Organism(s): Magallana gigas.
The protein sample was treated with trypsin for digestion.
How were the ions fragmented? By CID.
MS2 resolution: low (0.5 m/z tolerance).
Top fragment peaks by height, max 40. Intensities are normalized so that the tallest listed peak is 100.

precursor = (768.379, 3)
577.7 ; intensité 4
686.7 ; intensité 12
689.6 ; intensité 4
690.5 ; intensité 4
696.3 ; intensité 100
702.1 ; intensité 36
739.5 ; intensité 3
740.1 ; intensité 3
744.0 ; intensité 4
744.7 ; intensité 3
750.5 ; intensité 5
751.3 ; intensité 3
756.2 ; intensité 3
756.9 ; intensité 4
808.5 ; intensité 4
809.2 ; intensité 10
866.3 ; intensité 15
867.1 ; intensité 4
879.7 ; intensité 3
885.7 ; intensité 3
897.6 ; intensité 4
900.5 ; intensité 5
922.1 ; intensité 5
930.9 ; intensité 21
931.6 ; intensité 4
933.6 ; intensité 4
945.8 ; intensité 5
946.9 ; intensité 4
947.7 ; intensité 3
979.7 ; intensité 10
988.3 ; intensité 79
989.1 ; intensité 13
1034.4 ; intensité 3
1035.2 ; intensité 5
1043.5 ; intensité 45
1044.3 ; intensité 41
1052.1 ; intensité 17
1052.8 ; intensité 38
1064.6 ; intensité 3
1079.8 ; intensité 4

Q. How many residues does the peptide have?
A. 19 residues.

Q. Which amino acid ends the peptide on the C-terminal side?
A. Lysine, i.e. K.

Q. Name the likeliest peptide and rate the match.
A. SLQDEDEDAFKKQFSQFIK (almost certain)

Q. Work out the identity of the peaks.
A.
mz,ion
686.7,y11++
702.1,y17+++
744.0,y12++
808.5,y13++
866.3,y14++
930.9,y15++
988.3,y16++
1052.1,y17++